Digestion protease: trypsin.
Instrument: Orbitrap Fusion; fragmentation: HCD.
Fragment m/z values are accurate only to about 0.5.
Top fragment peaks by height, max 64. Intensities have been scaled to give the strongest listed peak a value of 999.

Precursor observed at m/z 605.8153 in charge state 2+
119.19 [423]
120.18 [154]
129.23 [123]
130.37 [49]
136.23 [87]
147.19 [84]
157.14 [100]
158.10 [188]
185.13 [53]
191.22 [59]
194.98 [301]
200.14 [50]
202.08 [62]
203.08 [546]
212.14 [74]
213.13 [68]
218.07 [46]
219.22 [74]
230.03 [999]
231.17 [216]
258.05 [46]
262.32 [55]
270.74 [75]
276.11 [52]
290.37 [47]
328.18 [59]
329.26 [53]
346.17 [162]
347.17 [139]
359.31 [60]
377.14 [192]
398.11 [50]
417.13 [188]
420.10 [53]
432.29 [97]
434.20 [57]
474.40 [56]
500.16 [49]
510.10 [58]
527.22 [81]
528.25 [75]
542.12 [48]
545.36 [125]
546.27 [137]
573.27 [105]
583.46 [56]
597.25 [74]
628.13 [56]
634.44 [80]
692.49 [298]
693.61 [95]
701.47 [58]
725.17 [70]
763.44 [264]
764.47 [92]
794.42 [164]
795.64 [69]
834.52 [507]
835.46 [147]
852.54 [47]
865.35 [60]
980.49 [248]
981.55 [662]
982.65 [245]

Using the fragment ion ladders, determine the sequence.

Precursor at m/z 605.8153 and 2+, hence neutral mass 1209.616 Da.

For the y series, read from the C-terminus and start from water plus a proton (19.018):
y1 147.19: +128.17 = K/Q
y2 218.07: +70.88 = A
y3 346.17: +128.10 = K/Q
y4 417.13: +70.96 = A
y5 545.36: +128.23 = K/Q
y6 692.49: +147.13 = F
y7 763.44: +70.95 = A
y8 834.52: +71.08 = A
y9 981.55: +147.03 = F
From the last y ion to the intact peptide (MH+): 229.07 = a gap, perhaps D + N, or K/Q + T

b series, N-terminal residue first, counted from a proton (1.007):
b2 230.03: +229.02 = a gap, perhaps D + N, or K/Q + T
b3 377.14: +147.11 = F
b? 794.42: +417.28 = a gap, not read here
b? 865.35: +70.93 = A
The gap from the last b ion to the whole peptide (MH+, less water) is 327.26, which corresponds to a gap, not read here

Putting the steps together: <gap 229.02>FAAF(K/Q)A(K/Q)A(K/Q). This is not a full sequence.

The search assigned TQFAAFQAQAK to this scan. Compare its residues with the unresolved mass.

- TQ: calculated 229.106, observed 229.02
The peptide's calculated mass is 1209.614 Da.

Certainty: 99%
Interpreted peaks:
147.19	y1
218.07	y2
346.17	y3
417.13	y4
545.36	y5
692.49	y6
763.44	y7
834.52	y8
981.55	y9
230.03	b2
377.14	b3
794.42	b7
865.35	b8
129.23	y1-H2O
200.14	y2-H2O
328.18	y3-H2O
212.14	b2-H2O
359.31	b3-H2O
202.08	a2
693.61	y6 isotope
764.47	y7 isotope
835.46	y8 isotope
982.65	y9 isotope